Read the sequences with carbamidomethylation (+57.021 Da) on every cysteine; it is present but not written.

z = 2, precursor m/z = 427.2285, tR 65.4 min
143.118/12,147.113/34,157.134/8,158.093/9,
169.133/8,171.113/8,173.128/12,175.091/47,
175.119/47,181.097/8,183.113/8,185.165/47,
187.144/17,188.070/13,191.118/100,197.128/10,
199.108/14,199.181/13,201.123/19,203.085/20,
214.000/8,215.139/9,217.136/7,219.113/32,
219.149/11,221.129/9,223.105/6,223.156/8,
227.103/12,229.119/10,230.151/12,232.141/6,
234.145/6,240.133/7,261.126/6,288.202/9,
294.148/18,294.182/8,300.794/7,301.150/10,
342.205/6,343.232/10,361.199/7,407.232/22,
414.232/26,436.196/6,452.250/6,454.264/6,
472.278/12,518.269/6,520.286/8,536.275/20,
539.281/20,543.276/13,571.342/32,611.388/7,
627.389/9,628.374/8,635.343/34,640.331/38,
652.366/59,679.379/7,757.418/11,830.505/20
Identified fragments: 147.113 y1 | 191.118 a2 | 219.113 b2 | 230.151 y2-CH4SO | 294.148 y2 | 343.232 y3-CH4SO | 407.232 y3 | 472.278 y4-CH4SO | 518.269 y4-H2O | 536.275 y4 | 571.342 y5-CH4SO | 635.343 y5
Candidates, best first:
* AFVELM(ox)K: confident, 99%
Formula: C39H64N8O11S; Calculated monoisotopic mass: 852.4415 Da; Share of listed intensity explained: 32%; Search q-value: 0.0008

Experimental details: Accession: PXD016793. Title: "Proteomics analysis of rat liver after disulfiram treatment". Sample origin: Rattus norvegicus. Conditions of this sample: strain: Sprague-Dawley; material: liver; treatment: none (standard diet alone); dose: 0 mg/kg body weight; medium: standard diet; time: 12 weeks. Digestion: trypsin. For these measurements the instrument was Q Exactive and fragmentation was done by HCD.